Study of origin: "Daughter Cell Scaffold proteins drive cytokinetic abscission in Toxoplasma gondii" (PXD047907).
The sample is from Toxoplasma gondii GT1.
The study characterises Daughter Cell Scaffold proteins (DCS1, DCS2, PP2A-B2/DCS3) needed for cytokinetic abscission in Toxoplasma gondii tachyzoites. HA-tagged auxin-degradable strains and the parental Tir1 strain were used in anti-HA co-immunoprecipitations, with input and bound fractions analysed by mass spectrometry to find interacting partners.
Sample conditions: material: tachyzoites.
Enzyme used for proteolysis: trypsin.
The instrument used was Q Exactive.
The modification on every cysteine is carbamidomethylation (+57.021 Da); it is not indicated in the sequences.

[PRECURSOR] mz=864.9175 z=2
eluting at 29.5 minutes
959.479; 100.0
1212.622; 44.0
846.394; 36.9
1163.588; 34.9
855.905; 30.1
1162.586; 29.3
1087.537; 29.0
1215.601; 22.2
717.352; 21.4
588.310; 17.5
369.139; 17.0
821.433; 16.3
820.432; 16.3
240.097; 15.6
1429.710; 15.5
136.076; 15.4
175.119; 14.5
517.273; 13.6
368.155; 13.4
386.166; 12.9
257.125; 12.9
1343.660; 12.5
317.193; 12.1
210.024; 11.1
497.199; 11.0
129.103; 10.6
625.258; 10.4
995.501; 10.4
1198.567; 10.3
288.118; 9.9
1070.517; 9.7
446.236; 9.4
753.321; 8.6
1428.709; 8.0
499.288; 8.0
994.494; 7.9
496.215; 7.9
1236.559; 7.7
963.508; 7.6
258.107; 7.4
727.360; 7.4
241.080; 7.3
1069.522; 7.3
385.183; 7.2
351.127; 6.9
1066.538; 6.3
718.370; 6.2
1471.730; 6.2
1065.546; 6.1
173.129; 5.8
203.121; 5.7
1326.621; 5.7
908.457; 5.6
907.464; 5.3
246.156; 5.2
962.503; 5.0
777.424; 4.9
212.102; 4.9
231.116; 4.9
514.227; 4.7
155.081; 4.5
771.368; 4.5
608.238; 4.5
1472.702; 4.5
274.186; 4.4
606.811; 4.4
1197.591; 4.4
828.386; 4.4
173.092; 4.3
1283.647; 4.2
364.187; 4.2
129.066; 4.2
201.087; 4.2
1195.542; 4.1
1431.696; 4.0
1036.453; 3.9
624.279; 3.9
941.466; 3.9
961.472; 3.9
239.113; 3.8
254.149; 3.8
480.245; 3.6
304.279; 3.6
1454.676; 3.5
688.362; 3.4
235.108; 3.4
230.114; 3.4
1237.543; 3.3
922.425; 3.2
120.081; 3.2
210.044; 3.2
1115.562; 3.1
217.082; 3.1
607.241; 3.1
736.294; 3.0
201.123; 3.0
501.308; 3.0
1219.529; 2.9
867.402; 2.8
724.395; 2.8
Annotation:
173.092	internal EA-CO
175.119	y1
201.087	internal EA
230.114	a2
240.097	b2-H2O
241.080	b2-NH3
246.156	y2
257.125	internal QQ
258.107	b2
317.193	y3
368.155	b3-H2O
369.139	b3-NH3
385.183	internal QQQ
386.166	b3
446.236	y4
480.245	y9++
496.215	b4-H2O
497.199	b4-NH3
514.227	b4
517.273	y5
588.310	y6
624.279	b5-H2O
625.258	b5-NH3
717.352	y7
727.360	y13-H2O++
753.321	b6-NH3
828.386	y8-H2O
846.394	y8
855.905	p-H2O++
941.466	y9-H2O
959.479	y9
1069.522	y10-H2O
1070.517	y10-NH3
1087.537	y10
1197.591	y11-H2O
1198.567	y11-NH3
1215.601	y11
1326.621	y12-NH3
1343.660	y12
1454.676	y13-NH3
Possible sequences:
- QEQQQQLEEAAEAAR (firm, 99%)
Monoisotopic mass: 1727.8075 Da
Precursor error: +7.5 ppm
Matched intensity: 55%
Cleavages seen: 13 of 14
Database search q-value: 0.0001
Organism: Toxoplasma gondii
Measured neutral mass: 1727.820 Da